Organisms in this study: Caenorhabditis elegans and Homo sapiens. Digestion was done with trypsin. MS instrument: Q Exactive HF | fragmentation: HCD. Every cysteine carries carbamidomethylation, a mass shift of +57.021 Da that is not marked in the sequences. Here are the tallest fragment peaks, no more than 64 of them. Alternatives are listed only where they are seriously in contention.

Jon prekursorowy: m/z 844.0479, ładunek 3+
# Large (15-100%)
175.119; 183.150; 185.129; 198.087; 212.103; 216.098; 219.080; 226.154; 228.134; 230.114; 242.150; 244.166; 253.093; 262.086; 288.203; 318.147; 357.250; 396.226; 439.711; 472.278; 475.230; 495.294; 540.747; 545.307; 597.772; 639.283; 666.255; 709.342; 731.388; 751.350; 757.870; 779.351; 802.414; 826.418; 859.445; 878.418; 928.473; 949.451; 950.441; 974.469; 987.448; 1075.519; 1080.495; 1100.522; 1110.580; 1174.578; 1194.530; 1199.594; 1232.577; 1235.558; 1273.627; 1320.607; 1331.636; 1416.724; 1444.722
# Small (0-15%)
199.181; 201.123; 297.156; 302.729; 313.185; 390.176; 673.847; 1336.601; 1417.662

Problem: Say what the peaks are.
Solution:
175.12 → y1
288.20 → y2
545.31 → y5
731.39 → y6
802.41 → y7
859.45 → y8
974.47 → y9
1075.52 → y10
1235.56 → y11
1336.60 → y12
666.26 → b5
779.35 → b6
390.18 → b6++
878.42 → b7
439.71 → b7++
949.45 → b8
475.23 → b8++
1080.50 → b9
540.75 → b9++
1194.53 → b10
597.77 → b10++
639.28 → b11-H2O++
751.35 → a6
198.09 → int(NT-H2O)
216.10 → int(NT)
253.09 → int(HD)
262.09 → int(TC)

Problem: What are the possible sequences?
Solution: FEHDHIVAMNTCTN(deam)GAWGAEIR (0.99)

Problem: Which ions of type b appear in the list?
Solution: b5, b6, b7, b8, b9 and b10.

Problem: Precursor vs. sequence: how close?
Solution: The computed m/z is 844.0461; the error is therefore +2.1 ppm.

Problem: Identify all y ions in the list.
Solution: y1, y2, y5, y6, y7, y8, y9, y10, y11 and y12.